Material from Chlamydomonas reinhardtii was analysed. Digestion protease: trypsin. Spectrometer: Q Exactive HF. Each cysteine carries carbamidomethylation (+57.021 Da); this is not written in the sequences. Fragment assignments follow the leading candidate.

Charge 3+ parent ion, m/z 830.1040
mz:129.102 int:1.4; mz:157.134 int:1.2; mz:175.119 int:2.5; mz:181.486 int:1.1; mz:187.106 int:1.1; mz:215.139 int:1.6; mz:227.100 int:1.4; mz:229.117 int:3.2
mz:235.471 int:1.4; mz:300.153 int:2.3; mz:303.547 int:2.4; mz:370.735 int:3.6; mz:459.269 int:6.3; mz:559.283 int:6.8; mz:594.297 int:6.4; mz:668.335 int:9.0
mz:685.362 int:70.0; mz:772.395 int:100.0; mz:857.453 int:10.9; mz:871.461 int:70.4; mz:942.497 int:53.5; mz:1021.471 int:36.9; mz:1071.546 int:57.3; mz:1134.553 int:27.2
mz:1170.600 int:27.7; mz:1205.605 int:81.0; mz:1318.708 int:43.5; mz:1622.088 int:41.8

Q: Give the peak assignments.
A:
772.40	y7
1205.61	b11
871.46	y8
685.36	y6
1071.55	y10
942.50	y9
1318.71	b12
1021.47	b9
1170.60	y11
1134.55	b10
668.34	y6-NH3
559.28	b10-NH3++
594.30	b11-H2O++
459.27	y4
229.12	internal-DL
175.12	y1
300.15	internal-VEA
215.14	internal-TI
227.10	internal-PE
187.11	internal-VS

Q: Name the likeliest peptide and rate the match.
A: KVDLYEN(deam)GTIAIVEAVSPELGNR
Probability correct: 85%

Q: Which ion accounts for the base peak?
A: m/z: 772.395 | Ion: y7 | Description: the last 7 residues (SPELGNR), charge 1+

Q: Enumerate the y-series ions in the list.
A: y1, y4, y6, y7, y8, y9, y10 and y11.